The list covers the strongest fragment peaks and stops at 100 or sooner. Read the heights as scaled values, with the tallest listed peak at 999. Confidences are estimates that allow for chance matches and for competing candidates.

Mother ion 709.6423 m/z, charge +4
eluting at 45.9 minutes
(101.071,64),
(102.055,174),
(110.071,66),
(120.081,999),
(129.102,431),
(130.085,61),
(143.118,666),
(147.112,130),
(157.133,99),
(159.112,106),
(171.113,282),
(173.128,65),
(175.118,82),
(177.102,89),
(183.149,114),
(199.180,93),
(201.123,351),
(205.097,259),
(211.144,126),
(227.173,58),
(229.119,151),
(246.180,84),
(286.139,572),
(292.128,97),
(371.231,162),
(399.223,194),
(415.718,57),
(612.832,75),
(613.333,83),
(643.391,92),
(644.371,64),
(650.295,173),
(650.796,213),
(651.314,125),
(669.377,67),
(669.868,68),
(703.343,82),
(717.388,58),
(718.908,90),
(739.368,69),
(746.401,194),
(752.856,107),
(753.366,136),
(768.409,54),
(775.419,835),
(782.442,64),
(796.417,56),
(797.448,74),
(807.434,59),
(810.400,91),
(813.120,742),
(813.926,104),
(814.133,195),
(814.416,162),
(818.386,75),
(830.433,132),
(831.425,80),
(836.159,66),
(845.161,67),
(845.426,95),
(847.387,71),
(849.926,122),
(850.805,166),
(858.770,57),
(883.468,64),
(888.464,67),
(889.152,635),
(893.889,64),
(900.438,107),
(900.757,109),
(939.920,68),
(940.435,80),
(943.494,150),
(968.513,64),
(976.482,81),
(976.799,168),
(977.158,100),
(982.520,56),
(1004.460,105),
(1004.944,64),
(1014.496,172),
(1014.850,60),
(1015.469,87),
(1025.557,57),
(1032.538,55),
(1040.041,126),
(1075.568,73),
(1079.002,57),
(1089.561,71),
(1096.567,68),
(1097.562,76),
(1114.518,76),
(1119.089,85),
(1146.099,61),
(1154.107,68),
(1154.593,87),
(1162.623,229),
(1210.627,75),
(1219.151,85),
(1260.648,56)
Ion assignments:
* 147.112 = y1
* 246.180 = y2
* 968.513 = y17++
* 1075.568 = y19++
* 717.388 = y19+++
* 1119.089 = y20++
* 746.401 = y20+++
* 1162.623 = y21++
* 775.419 = y21+++
* 1219.151 = y22++
* 813.120 = y22+++
* 850.805 = y23+++
* 889.152 = y24+++
* 171.113 = b2
* 286.139 = b3
* 399.223 = b4
* 813.926 = b16++
* 129.102 = y1-H2O
* 130.085 = y1-NH3
* 1154.107 = y21-NH3++
* 1210.627 = y22-NH3++
* 143.118 = a2
* 173.128 = internal IS-CO
* 177.102 = internal FG-CO
* 199.180 = internal II-CO
* 201.123 = internal IS
* 205.097 = internal FG
* 227.173 = internal II
* 229.119 = internal DI
* 101.071 = immonium Q
* 102.055 = immonium E
* 120.081 = immonium F
Interpretation: AVDIISSTLAEGDRVVIRNFGTFQVK
Conf.: fairly confident
Formula: C126H207N35O39
Monoisotopic mass: 2834.5290 Da
Precursor error: +3.9 ppm
Protein: Histone family protein DNA-binding protein (Amuc_0281, B2UMR7)
Order not fixed by the main ion series: A1-V2, T8-L9, A10-V16, I17-Q24

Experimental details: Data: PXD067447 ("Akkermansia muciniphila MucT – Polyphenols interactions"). Organism of origin: Akkermansia muciniphila ATCC BAA-835. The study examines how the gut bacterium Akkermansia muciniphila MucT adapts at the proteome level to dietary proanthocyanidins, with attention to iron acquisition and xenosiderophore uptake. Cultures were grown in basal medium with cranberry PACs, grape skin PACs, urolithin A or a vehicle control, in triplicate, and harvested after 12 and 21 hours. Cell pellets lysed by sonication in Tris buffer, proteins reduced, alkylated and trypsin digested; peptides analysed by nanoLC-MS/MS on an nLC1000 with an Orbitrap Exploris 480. Experimental condition: strain: MucT (ATCC BAA-835); material: cells; medium: basal medium; treatment: vehicle control; time: 21 h. Protein digestion was performed with trypsin. The measurements used Orbitrap Exploris 480 as the mass spectrometer and HCD for fragmentation.